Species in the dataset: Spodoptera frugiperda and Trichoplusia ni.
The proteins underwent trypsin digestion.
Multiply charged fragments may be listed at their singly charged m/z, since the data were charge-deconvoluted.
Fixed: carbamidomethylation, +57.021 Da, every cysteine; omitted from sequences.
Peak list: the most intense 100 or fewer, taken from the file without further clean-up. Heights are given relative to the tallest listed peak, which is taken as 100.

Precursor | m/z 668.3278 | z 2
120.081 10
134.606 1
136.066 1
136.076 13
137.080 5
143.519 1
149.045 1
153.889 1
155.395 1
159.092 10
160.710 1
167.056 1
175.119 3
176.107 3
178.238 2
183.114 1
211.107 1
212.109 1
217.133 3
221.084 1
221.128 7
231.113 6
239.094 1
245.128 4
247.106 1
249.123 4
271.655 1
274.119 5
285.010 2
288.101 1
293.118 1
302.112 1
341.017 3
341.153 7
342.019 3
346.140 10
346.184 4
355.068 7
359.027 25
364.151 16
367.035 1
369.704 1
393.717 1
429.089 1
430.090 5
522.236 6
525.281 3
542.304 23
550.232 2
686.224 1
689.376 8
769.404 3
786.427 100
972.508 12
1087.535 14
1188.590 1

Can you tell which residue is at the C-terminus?
That is arginine (R).

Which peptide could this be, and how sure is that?
#1 FTDWPFPVGNR [99%]

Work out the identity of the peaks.
175.12 (y1 +R), 346.18 (y3 +GN), 542.30 (y5 +PV), 271.66 (y5^2), 689.38 (y6 +F), 786.43 (y7 +P), 393.72 (y7^2), 972.51 (y8 +W), 1087.54 (y9 +D), 1188.59 (y10 +T), 249.12 (b2 +FT), 364.15 (b3 +D), 550.23 (b4 +W), 525.28 (y5-17), 769.40 (y7-17), 231.11 (b2-18), 346.14 (b3-18), 221.13 (a2), 522.24 (a4), 217.13 (int PF-28), 245.13 (int PF), 274.12 (int DW-28), 302.11 (int DW), 120.08 (imm F), 159.09 (imm W)

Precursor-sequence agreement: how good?
Since the calculated m/z is 668.3277, the error works out to +0.2 ppm.